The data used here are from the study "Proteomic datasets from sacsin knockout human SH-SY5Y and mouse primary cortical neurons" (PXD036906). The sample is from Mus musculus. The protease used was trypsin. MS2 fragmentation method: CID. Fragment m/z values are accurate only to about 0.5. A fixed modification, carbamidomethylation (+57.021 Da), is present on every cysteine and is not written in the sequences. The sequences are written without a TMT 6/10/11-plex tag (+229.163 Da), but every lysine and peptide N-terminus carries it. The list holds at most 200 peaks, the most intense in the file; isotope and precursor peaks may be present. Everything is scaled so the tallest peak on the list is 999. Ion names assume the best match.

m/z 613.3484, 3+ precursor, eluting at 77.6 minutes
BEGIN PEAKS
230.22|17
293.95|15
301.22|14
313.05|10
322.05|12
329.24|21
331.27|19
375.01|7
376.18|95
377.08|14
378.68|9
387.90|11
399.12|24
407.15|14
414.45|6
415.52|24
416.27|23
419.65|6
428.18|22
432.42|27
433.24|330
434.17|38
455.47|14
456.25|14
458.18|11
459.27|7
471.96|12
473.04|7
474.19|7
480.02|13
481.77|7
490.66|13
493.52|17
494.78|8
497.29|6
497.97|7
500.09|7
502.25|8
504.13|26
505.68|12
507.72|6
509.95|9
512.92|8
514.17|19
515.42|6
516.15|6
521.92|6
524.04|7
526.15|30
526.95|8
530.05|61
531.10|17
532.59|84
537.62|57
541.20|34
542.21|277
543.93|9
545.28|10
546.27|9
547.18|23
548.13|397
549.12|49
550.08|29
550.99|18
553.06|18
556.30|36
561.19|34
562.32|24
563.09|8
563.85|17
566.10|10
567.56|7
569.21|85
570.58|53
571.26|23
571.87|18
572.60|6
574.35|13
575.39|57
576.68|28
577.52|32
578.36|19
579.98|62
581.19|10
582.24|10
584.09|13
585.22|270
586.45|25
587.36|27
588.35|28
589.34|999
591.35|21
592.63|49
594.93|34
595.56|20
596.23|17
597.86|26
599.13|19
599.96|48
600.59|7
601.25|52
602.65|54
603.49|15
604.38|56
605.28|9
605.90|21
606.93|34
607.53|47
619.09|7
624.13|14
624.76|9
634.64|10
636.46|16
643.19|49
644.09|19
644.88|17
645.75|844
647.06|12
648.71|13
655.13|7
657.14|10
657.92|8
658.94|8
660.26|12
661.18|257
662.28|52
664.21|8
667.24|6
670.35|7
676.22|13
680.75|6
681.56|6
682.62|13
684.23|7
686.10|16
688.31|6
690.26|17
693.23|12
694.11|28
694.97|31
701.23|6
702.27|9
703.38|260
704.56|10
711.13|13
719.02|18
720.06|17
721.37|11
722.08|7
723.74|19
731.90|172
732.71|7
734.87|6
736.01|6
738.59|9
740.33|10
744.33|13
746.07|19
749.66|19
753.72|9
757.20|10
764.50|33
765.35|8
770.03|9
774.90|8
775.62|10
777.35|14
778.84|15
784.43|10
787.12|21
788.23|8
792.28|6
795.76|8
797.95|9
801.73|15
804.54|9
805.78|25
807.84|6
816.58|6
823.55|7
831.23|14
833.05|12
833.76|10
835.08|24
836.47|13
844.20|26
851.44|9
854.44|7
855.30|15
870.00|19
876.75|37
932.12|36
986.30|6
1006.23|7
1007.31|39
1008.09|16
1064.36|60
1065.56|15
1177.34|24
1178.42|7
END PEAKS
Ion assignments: 376.18 = y1 +K, 433.24 = y2 +G, 548.13 = y3 +D, 661.18 = y4 +L, 526.15 = y8 2+, 576.68 = y9 2+ +T, 571.26 = b3 +EVI, 844.20 = b6 +DTG, 1007.31 = b7 +Y, 504.13 = b7 2+, 1064.36 = b8 +G, 532.59 = b8 2+, 1177.34 = b9 +I, 589.34 = b9 2+, 645.75 = b10 2+ +L, 703.38 = b11 2+ +D, 731.90 = b12 2+ +G, 377.08 = y1 isotope, 434.17 = y2 isotope, 549.12 = y3 isotope, 662.28 = y4 isotope, 1065.56 = b8 isotope, 1178.42 = b9 isotope
Match: EVIDTGYGILDGK 99%
Modifications: only the fixed ones
Formula: C77[13C]8H138N16[15N]2O26
Share of listed intensity explained: 52%
Bonds covered: 10 of 12
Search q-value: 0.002
Taxon: Mus musculus
Observed mass: 1837.023 Da
Residues whose order the peaks leave open: E1-I3